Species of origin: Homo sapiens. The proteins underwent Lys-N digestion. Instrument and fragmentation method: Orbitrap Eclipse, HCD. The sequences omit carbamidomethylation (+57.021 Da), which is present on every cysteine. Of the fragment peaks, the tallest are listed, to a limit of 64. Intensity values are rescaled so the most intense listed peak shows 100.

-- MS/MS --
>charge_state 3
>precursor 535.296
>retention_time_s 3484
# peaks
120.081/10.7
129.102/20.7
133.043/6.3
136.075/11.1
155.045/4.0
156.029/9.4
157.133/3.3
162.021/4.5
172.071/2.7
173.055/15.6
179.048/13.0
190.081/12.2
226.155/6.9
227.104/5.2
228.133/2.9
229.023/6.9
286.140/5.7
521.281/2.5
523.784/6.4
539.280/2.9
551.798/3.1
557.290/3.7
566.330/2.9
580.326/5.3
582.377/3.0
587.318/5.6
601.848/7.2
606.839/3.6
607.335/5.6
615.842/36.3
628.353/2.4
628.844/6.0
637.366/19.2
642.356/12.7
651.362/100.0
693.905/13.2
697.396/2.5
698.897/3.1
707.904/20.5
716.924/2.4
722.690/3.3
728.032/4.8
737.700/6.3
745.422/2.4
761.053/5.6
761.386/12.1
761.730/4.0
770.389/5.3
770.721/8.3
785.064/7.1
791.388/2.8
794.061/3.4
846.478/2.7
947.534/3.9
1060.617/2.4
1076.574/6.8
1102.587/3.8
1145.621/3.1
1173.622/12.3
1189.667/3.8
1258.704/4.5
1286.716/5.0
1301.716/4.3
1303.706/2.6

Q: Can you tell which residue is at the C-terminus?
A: G, glycine.

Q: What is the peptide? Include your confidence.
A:
1. KPETTYAVRLAALNG 0.99

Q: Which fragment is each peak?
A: 136.08 (imm Y), 172.07 (y2-H2O), 173.06 (y2-NH3), 190.08 (y2), 226.16 (b2), 228.13 (int(LN)), 286.14 (y3-NH3), 523.78 (b9(2+)), 539.28 (b5-H2O), 557.29 (b5), 580.33 (b10(2+)), 606.84 (b11-H2O(2+)), 607.34 (b11-NH3(2+)), 615.84 (b11(2+)), 642.36 (b12-H2O(2+)), 651.36 (b12(2+)), 697.40 (y7-NH3), 698.90 (b13-H2O(2+)), 707.90 (b13(2+)), 791.39 (b7), 1301.72 (b12)

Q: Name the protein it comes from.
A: Neural cell adhesion molecule 1 (NCAM1, P13591), residues 577 to 591.

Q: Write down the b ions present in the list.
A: b2, b5, b7, b9, b10, b11, b12 and b13.

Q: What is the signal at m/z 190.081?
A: Ion y2 is the peak at m/z 190.081: the last 2 residues (NG), charge 1+.